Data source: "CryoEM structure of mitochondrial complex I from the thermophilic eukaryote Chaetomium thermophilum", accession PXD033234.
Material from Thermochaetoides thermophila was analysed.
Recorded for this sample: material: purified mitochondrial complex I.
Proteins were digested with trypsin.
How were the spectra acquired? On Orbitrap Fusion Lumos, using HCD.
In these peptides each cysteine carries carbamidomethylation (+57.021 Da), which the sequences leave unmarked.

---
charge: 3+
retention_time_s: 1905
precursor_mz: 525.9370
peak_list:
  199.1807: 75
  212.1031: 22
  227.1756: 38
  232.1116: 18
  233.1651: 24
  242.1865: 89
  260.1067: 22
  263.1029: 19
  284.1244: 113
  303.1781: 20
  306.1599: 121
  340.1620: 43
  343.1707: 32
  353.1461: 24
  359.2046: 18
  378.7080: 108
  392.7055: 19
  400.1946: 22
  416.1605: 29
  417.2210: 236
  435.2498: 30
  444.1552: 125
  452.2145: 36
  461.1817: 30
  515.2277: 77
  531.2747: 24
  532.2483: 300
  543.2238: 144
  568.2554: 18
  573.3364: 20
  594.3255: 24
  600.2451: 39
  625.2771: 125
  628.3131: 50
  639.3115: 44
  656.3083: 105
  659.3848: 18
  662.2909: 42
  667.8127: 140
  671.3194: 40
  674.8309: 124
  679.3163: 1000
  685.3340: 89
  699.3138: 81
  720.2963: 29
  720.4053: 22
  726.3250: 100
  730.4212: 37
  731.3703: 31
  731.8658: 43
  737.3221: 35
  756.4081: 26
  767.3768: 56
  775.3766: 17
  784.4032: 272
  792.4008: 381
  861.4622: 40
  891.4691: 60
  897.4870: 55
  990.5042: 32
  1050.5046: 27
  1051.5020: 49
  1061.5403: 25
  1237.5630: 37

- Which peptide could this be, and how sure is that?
  LKPGECVIFDNQR, 99%

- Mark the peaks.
  int. CV-CO at 232.1116, b2 at 242.1865, int. CV at 260.1067, int. FD at 263.1029, int. PGE at 284.1244, y2 at 303.1781, y5(2+) at 340.1620, b6(2+) at 343.1707, b7(2+) at 392.7055, y3-NH3 at 400.1946, y3 at 417.2210, int. PGEC at 444.1552, y4 at 532.2483, int. PGECV at 543.2238, b11-H2O(2+) at 628.3131, int. PGECVI at 656.3083, y5-NH3 at 662.2909, y11(2+) at 667.8127, y5 at 679.3163, b6 at 685.3340, y12(2+) at 731.8658, a7 at 756.4081, b7-NH3 at 767.3768, y6-NH3 at 775.3766, b7 at 784.4032, y6 at 792.4008, y7 at 891.4691, b8 at 897.4870, y8 at 1051.5020, y10 at 1237.5630
Likely also present: ILASEAEMAEKINR (3+), giving b2 at 227.1756, y5 at 659.3848, y6 at 730.4212, y7 at 861.4622, y8 at 990.5042, y9 at 1061.5403